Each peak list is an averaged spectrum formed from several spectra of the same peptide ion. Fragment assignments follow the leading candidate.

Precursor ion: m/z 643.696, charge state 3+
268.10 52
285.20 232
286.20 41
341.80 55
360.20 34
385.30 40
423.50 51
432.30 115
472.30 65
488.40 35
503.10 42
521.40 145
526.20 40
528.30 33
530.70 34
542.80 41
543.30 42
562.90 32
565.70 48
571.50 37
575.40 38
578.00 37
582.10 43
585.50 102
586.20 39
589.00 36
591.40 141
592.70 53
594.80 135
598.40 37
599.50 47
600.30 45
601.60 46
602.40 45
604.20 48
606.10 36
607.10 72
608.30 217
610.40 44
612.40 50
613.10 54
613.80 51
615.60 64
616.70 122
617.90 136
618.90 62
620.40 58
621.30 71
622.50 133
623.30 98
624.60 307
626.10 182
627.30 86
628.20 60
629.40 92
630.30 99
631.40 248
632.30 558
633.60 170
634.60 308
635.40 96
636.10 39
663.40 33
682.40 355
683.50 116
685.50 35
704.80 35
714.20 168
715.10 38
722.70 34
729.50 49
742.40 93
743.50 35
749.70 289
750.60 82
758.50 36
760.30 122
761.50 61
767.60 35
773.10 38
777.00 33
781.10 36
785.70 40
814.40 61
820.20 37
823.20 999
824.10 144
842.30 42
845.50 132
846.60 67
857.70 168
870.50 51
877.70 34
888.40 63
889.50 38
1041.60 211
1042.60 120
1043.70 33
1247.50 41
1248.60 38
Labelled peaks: 385.30 is y3 +PIR; 472.30 is y4 +S; 682.40 is y6 +PL; 845.50 is y7 +Y; 1041.60 is y9 +PV; 521.40 is y9++; 685.50 is y12++ +SLK; 714.20 is y13++ +G; 749.70 is y14++ +A; 823.20 is y15++ +F; 594.80 is y16+++ +H; 285.20 is b2 +FH; 432.30 is b3 +F; 760.30 is b7; 888.40 is b8 +K; 542.80 is b10++ +PV; 624.60 is b11++ +Y; 729.50 is b13++ +PL; 742.40 is b7-H2O; 870.50 is b8-H2O; 585.50 is y10++ or y5; 683.50 is y6 isotope; 743.50 is b7-H2O isotope; 846.60 is y7 isotope; 889.50 is b8 isotope; 1042.60 is y9 isotope
Likeliest peptide: FHFAGSLKPVYPLSPIR (99%)
Protein's organism: Schizosaccharomyces pombe
Stretches of unproven order: S6-L7, P9-V10, P12-L13, P15-R17

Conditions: The material is from Schizosaccharomyces pombe. Fragmented using CID. Fragment tolerance: 0.5 m/z.